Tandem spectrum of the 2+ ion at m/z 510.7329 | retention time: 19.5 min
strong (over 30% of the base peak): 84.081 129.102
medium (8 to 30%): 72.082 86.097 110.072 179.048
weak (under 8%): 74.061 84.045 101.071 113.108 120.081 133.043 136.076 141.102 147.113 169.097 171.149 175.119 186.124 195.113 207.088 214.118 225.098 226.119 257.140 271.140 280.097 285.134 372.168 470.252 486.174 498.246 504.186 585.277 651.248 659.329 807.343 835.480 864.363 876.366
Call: [Carbamidomethyl]-VGGVFHSTC[Carbamidomethyl]
Confidence: 90%
Lower-ranked matches: n/a
Modified residues: carbamidomethylation on the N-terminus and carbamidomethylation on C9
Molecular formula: C43H65N13O14S
Monoisotopic mass: 1019.4495 Da
Explained intensity: 68%
Fragment ions: y1 at 179.048 | y2 at 280.097 | y4 at 504.186 | y5 at 651.248 | y7 at 807.343 | y8 at 864.363 | b2 at 214.118 | b3 at 271.140 | y4-H2O at 486.174 | a1 at 129.102 | a2 at 186.124 | internal HS-H2O at 207.088 | internal HS at 225.098 | internal FH-CO at 257.140 | internal FH at 285.134 | internal FHS at 372.168 | immonium V at 72.082 | immonium T at 74.061 | immonium H at 110.072 | immonium F at 120.081 | immonium C(cam) at 133.043

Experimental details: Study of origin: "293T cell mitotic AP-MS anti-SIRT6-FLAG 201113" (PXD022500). Species: Homo sapiens. Recorded for this sample: strain: HEK293T; material: cells; treatment: paclitaxel (mitotic arrest); time: mitosis; medium: DMEM with 10% fetal bovine serum; extract: anti-FLAG immunoprecipitation, in-gel digest. Cleaved with trypsin. Fragment spectra were generated by HCD and measured on Q Exactive HF.